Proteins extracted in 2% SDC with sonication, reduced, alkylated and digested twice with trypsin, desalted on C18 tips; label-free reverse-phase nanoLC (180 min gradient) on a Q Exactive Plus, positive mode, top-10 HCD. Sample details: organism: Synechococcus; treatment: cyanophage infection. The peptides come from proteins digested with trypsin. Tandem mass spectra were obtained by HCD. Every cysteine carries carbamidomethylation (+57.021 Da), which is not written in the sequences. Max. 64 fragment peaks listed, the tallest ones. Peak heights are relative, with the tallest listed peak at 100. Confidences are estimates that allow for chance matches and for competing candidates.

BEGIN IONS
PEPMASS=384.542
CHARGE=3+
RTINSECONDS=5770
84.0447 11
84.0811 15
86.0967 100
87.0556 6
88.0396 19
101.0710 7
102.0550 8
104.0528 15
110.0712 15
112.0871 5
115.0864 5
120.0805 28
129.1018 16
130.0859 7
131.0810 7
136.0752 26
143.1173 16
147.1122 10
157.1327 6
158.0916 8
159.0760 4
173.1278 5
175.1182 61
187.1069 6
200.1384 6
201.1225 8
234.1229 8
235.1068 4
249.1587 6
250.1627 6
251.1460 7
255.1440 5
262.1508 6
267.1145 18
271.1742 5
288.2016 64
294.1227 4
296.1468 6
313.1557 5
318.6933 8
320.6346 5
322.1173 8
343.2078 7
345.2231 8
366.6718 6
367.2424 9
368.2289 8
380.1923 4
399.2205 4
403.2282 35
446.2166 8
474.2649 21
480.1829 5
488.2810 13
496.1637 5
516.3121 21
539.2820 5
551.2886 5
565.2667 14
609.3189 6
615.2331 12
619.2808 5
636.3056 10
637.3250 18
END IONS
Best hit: LHEQGALDLR
Certainty: 0.99
Modified residues: none
Theoretical neutral mass: 1150.6095 Da
Matched intensity: 49%
Backbone bonds with an ion: 7 of 9
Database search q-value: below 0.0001
Neutral mass: 1150.604 Da
Residues the ladder does not order: L1-H2, Q4-G5
Peak labels: E-H2O immonium at 84.0447, L/I immonium at 86.0967, D immonium at 88.0396, Q immonium at 101.0710, E immonium at 102.0550, H immonium at 110.0712, R-NH3 immonium at 112.0871, y1-NH3 at 158.0916, y1 at 175.1182, b2 at 251.1460, y2-NH3 at 271.1742, y2 at 288.2016, b3 at 380.1923, y3 at 403.2282, y4 at 516.3121, b5 at 565.2667, b6-NH3 at 619.2808, b6 at 636.3056